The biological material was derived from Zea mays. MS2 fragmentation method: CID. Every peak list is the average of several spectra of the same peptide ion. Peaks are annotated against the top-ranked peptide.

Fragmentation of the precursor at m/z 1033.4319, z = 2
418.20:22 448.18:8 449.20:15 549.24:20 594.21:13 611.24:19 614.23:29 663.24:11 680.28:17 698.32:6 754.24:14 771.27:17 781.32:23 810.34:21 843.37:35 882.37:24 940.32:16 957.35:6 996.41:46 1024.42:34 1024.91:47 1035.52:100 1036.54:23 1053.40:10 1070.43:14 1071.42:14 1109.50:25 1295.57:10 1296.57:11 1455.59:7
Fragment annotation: y3 +ENR 418.20, y4 +M 549.24, y5 +M 680.28, y6 +T 781.32, y7 +T 882.37, y8 +N 996.41, y9 +L 1109.50, y10 +W 1295.57, b4 448.18, b5 +Y 611.24, b6 +C(+57.02) 771.27, b7 +W 957.35, b8 +L 1070.43, b5-NH3 594.21, b6-NH3 754.24, b7-NH3 940.32, b8-NH3 1053.40, precursor-H2O^2+ 1024.42, precursor-NH3^2+ 1024.91, b8 isotope 1071.42, y10 isotope 1296.57
Ranking:
1. QGDFYC(+57.02)WLNTTMMENR	99%
Modifications: carbamidomethylation on C6
Monoisotopic mass: 2064.8492 Da
Residues the ladder does not order: Q1-F4, E14-R16